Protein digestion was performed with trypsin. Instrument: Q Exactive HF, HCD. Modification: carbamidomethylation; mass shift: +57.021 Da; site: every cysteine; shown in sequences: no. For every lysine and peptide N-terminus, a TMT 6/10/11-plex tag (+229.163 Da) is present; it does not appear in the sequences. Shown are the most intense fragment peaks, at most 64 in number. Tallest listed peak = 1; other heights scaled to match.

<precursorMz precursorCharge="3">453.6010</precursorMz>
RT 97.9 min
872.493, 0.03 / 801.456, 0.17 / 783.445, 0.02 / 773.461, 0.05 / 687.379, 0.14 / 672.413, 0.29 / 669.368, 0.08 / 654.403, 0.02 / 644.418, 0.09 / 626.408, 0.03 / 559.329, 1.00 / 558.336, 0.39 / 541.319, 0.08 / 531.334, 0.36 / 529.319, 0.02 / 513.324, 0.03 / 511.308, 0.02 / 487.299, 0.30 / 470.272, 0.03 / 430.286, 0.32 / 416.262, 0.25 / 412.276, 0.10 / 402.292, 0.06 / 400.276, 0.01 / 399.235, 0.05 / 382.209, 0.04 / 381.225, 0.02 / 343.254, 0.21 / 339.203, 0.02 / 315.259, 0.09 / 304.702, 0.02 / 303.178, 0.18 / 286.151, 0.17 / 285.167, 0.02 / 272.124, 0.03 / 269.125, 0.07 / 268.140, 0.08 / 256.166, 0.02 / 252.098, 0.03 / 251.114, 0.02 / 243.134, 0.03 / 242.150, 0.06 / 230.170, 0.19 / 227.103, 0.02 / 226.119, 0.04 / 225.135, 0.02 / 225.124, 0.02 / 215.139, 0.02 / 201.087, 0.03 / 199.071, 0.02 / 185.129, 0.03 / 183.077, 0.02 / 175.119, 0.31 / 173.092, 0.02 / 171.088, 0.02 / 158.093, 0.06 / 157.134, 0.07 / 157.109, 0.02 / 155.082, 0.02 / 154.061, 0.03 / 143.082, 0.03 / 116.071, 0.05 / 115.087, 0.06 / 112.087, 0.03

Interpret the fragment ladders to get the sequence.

The precursor is at m/z 453.6010, its charge is 3+, and its neutral mass is 1357.781 Da.

y series read C-terminus first; origin at water plus a proton (19.018):
y1 175.119: +156.101 = R
y2 303.178: +128.059 = Q
y3 416.262: +113.084 = L/I
y4 487.299: +71.037 = A
y5 558.336: +71.037 = A
y6 687.379: +129.043 = E
Remainder from the last y ion to MH+: 671.41 = an unread stretch

Series: b; read from: N-terminus; start: a proton (1.007):
b1 343.254: +342.247 = L/I with the terminal +229.16
b2 430.286: +87.032 = S
b3 559.329: +129.043 = E
b4 672.413: +113.084 = L/I
b5 801.456: +129.043 = E
b6 872.493: +71.037 = A

The sequence assigned to this spectrum is LSELEAALQR, and its computed mass is 1357.777 Da. The steps do not tell L from I, so the letters chosen there are not shown by the ladders.

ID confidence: 0.99
Peak assignments: 559.33 -> b3 | 558.34 -> y5 | 531.33 -> a3 | 430.29 -> b2 | 175.12 -> y1 | 487.30 -> y4 | 672.41 -> b4 | 416.26 -> y3 | 343.25 -> b1 | 230.17 -> intact tag | 303.18 -> y2 | 801.46 -> b5 | 286.15 -> y2-NH3 | 687.38 -> y6 | 412.28 -> b2-H2O | 315.26 -> a1 | 644.42 -> a4 | 541.32 -> b3-H2O | 669.37 -> y6-H2O | 157.13 -> internal AL-CO | 242.15 -> internal LQ | 115.09 -> internal AA-CO | 158.09 -> y1-NH3 | 402.29 -> a2 | 773.46 -> a5 | 399.24 -> y3-NH3 | 143.08 -> internal AA | 272.12 -> internal EAA | 185.13 -> internal AL | 872.49 -> b6 | 470.27 -> y4-NH3 | 243.13 -> internal EL | 112.09 -> immonium R-NH3 | 201.09 -> internal EA | 654.40 -> b4-H2O | 256.17 -> internal AAL | 215.14 -> internal EL-CO | 173.09 -> internal EA-CO | 225.12 -> internal EL-H2O | 157.11 -> y1-H2O | 285.17 -> y2-H2O | 183.08 -> internal EA-H2O | 783.45 -> b5-H2O